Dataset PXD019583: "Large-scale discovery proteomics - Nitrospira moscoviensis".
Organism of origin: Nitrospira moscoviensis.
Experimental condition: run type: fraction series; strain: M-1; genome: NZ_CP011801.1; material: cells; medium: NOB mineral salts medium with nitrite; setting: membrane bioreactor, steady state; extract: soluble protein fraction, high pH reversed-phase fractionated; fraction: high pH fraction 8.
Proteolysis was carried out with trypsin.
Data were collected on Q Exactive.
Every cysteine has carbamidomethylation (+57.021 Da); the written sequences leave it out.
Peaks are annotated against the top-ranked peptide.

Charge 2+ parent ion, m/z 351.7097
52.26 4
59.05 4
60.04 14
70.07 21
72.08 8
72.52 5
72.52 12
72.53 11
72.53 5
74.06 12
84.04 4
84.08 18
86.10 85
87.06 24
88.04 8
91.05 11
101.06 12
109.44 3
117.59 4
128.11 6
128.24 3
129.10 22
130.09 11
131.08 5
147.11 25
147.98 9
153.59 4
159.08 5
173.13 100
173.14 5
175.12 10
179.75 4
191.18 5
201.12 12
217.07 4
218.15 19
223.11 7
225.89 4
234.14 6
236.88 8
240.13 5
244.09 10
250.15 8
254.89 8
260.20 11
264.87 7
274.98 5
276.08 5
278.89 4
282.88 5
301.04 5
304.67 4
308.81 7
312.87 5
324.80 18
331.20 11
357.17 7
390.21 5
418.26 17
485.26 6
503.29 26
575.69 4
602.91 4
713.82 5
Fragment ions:
y1	147.11
y2	218.15
y5	503.29
b5	485.26
y1-H2O	129.10
y1-NH3	130.09
y2-NH3	201.12
internal GDA	244.09
internal ALGD	357.17
imm. K-NH3	84.08
imm. L/I	86.10
imm. D	88.04
Best hit: KALGDAK, 0.45
Neutral mass: 701.405 Da